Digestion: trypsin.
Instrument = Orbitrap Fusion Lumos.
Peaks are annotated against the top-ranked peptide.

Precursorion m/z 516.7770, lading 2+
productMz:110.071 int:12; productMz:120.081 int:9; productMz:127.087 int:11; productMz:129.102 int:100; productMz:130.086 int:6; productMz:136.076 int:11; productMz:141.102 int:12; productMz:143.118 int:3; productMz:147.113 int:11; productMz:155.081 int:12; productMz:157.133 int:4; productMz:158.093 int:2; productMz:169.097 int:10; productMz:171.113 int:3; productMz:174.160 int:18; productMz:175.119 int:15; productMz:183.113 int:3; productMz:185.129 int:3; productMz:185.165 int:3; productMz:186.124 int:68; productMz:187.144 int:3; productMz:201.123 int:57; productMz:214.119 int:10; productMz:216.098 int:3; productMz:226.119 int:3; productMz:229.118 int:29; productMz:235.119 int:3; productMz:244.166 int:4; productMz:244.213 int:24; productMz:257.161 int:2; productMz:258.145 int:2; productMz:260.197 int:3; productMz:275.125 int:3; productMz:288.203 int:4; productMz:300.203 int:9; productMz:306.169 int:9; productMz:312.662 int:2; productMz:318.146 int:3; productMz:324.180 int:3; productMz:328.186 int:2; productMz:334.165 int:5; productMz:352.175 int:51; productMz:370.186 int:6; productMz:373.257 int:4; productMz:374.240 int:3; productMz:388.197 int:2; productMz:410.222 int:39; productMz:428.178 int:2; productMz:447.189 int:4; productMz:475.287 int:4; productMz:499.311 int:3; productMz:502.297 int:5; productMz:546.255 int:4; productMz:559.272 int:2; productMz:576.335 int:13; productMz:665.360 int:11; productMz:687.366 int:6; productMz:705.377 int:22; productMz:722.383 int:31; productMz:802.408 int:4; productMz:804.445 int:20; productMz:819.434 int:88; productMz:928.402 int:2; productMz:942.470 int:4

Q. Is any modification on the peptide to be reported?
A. No modification to report.

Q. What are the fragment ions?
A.
175.119,y1
373.257,y3
502.297,y4
665.360,y5
722.383,y6
819.434,y7
410.222,y7++
214.119,b2
158.093,y1-NH3
257.161,y2-NH3
324.180,y5-H2O++
802.408,y7-NH3
186.124,a2
318.146,internal PGY
447.189,internal PGYE
546.255,internal PGYEV
136.076,imm(Y)

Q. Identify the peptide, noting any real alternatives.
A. NVPGYEVVR
Reliability: 0.99
Other possibilities: none
Apparently also in the isolation window: DLVETTNIK [z=2] - y1 147.113, b2 229.118, y2 260.197, b3 328.186, y3 374.240, y4 475.287, y5 576.335, y6 705.377, y7 804.445